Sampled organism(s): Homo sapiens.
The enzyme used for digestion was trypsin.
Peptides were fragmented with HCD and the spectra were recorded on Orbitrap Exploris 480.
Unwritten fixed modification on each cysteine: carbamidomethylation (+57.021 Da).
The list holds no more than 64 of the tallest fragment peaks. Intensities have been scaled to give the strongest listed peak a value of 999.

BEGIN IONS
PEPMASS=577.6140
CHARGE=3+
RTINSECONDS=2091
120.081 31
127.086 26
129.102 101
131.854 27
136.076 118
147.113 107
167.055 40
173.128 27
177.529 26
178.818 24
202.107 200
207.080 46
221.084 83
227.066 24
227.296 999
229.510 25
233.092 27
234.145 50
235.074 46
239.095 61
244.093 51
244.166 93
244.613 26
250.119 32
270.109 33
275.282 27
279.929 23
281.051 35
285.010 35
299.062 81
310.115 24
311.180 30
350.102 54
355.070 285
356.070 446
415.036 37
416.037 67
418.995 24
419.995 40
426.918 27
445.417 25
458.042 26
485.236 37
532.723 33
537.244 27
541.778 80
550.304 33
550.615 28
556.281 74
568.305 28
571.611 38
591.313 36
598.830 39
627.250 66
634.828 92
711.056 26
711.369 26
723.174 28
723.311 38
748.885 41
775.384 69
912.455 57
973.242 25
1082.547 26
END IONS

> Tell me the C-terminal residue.
Residue: lysine (K).

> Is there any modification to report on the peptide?
Modified: yes (oxidation on M1).

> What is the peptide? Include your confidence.
1. M[+15.9949]SDLSVIGHPIDSESK	secure, 99%

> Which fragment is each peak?
y1: 147.113
y2: 234.145
y7: 775.384
y9^2: 485.236
y10: 1082.547
y10^2: 541.778
y11^2: 591.313
y12^2: 634.828
y14^2: 748.885
b2: 235.074
b3: 350.102
y1-H2O: 129.102
a2: 207.080
parent-CH4SO^3: 556.281
parent-H2O^3: 571.611

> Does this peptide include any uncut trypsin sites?
The peptide contains none.

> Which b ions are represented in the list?
b2 and b3.

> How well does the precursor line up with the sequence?
m/z calculated: 577.6137. Resulting error: +0.5 ppm.